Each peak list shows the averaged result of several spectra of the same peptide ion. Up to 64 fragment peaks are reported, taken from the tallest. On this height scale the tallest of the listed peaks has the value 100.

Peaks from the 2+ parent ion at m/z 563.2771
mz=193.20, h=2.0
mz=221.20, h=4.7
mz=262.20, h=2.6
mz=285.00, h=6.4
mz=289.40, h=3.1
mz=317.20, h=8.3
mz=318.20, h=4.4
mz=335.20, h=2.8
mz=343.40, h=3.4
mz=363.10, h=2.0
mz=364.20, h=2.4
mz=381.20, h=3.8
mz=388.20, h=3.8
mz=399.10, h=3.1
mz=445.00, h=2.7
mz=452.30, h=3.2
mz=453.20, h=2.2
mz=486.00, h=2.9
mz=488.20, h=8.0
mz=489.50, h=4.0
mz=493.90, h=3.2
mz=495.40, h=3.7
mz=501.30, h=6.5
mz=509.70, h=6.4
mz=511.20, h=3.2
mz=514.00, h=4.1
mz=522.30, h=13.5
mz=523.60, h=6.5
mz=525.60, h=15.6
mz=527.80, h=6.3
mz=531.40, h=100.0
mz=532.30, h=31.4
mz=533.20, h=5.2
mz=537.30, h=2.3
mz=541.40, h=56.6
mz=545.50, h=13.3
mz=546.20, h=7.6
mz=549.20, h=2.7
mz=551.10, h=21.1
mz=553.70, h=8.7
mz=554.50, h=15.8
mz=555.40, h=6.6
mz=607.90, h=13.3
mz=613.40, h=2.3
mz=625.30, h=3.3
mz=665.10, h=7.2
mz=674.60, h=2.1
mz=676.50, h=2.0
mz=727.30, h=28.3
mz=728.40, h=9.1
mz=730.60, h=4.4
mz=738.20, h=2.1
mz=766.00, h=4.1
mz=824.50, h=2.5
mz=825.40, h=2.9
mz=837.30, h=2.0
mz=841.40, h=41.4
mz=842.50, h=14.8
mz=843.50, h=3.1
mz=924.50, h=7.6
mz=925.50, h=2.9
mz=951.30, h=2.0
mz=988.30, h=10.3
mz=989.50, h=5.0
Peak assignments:
388.20	y3
501.30	y4
727.30	y6
841.40	y7
988.30	y8
285.00	b2
399.10	b3
625.30	b5
738.20	b6
837.30	b7
951.30	b8
554.50	precursor-H2O^2+
728.40	y6 isotope
842.50	y7 isotope
Potential peptides:
1. HM[+15.9949]NPELVNR, 0.99
Modified residues: oxidation on M2
Chemical formula: C46H76N16O15S
Source protein: Macrodomain Ter protein (matP, P0A8N0)
Protein's organism: Escherichia coli
Order not fixed by the main ion series: P4-E5

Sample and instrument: The sample originates from Escherichia coli. The data were collected using CID fragmentation. Fragment m/z values are accurate only to about 0.5.